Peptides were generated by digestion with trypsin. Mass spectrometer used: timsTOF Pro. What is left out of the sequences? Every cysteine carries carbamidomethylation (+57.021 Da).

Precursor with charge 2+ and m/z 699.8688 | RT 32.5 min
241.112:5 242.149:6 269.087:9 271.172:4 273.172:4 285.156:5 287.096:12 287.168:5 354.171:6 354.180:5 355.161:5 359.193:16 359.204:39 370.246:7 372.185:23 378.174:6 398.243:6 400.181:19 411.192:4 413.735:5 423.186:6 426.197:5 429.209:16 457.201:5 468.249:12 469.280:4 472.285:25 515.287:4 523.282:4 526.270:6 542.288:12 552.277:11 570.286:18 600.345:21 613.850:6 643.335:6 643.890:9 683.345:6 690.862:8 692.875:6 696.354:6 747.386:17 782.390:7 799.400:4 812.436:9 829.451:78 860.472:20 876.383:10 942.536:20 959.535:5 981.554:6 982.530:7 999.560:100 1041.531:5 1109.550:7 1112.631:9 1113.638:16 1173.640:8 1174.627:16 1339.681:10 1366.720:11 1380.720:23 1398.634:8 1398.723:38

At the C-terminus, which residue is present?
Arginine (R)

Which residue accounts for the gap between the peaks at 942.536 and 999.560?
A residue mass of 57.021, that of glycine (G), matches the observed gap of 57.024.

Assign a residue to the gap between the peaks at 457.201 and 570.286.
The gap amounts to 113.085; the matching residue is leucine or isoleucine (L/I) at residue mass 113.084.

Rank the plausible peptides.
GDGGLGLQTQLSPR [99%]

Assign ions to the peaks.
242.15 -> LQ internal | 269.09 -> b4-H2O | 285.16 -> GGLG internal | 287.10 -> b4 | 359.20 -> y3 | 372.19 -> a5 | 400.18 -> b5 | 429.21 -> a6 | 457.20 -> b6 | 472.29 -> y4 | 552.28 -> b7-H2O | 570.29 -> b7 | 600.35 -> y5 | 613.85 -> y12++ | 690.86 -> p-H2O++ | 799.40 -> b9 | 812.44 -> y7-NH3 | 829.45 -> y7 | 942.54 -> y8 | 981.55 -> y9-H2O | 982.53 -> y9-NH3 | 999.56 -> y9 | 1109.55 -> b12-H2O | 1112.63 -> y10 | 1398.72 -> p

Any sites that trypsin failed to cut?
None present.

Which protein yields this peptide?
Alpha-glucosidase (CCNA_00838, A0A0H3C6M8), residues 231 to 244.

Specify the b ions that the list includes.
b4, b5, b6, b7 and b9.